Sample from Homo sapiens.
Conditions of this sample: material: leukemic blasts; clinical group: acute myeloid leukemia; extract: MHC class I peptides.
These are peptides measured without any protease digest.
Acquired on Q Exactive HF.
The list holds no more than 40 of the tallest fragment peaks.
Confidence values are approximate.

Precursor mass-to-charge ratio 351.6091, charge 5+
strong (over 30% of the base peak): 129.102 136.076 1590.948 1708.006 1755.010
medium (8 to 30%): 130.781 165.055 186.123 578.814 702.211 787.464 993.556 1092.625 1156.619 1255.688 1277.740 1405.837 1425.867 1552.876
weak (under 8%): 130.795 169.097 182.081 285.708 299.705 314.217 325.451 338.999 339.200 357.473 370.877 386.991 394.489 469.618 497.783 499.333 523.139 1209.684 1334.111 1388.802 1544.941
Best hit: GKKGKVGKSRRDKFY
Reliability: 0.90
Mods: none | Chemical formula: C78H132N26O20 | Calculated mass: 1753.0111 Da | Error: -1.1 ppm | Cleavages seen: 6 of 14 | Protein match: pre-rRNA 2'-O-ribose RNA methyltransferase FTSJ3 (FTSJ3, Q8IY81) | Measured neutral mass: 1753.009 Da
Fragment ions: 136.08 is imm. Y | 169.10 is b2-NH3 | 182.08 is y1 | 186.12 is b2 | 299.71 is b6++ | 314.22 is b3 | 499.33 is b5 | 578.81 is y9++ | 1156.62 is y9 | 1255.69 is y10 | 1425.87 is b13